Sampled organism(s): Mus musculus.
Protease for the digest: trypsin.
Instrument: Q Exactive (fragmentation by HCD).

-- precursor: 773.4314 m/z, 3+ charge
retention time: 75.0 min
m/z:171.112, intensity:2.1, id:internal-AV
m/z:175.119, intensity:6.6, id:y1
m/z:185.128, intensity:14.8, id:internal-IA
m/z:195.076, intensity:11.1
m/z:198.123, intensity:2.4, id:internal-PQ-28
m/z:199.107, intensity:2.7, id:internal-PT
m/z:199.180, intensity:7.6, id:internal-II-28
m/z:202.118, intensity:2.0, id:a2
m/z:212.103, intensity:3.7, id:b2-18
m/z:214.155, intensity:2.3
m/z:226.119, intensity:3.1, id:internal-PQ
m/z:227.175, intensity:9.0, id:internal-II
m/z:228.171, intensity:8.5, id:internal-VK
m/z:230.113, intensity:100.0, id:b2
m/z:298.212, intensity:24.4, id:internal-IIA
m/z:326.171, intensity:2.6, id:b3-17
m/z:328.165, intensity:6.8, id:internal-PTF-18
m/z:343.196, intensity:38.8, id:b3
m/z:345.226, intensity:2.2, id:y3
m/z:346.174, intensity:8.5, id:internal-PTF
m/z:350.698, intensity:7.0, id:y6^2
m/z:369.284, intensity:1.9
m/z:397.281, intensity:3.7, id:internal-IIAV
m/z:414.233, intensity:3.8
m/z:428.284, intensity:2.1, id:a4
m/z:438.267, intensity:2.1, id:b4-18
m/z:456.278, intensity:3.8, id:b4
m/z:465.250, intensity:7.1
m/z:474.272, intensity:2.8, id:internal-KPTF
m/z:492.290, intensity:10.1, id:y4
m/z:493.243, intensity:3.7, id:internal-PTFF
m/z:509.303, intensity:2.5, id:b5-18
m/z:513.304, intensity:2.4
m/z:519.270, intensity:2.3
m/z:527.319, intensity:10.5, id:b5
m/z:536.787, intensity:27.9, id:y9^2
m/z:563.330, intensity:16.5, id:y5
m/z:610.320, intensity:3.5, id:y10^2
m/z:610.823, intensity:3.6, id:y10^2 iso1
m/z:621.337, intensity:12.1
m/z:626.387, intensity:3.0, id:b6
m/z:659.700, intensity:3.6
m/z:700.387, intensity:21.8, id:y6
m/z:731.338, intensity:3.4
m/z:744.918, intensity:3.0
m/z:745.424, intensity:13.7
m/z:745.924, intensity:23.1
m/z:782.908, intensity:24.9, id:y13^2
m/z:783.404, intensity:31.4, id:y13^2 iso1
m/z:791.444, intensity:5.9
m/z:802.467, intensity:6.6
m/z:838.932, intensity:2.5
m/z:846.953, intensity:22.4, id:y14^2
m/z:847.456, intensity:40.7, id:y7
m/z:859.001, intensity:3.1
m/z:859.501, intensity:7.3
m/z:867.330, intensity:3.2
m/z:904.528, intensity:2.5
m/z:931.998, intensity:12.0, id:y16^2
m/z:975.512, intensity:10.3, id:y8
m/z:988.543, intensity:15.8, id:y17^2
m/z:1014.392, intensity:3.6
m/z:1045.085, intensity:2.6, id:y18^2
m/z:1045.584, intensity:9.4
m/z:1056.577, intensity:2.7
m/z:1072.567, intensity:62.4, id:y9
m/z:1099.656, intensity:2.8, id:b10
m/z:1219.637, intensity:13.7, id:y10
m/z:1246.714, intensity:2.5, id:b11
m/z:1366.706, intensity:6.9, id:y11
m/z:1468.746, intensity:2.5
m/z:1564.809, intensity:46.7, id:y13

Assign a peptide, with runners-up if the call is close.
TQIIAVKPTFFPQFHAFGLR 0.99

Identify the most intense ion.
The peak at m/z 230.113 comes from b2, that is, the first 2 residues (TQ), charge 1+.

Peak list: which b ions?
b2, b3, b4, b5, b6, b10 and b11.

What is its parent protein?
SWI/SNF-related matrix-associated actin-dependent regulator of chromatin subfamily A-like protein 1 (Smarcal1, Q8BJL0), residues 551 to 570.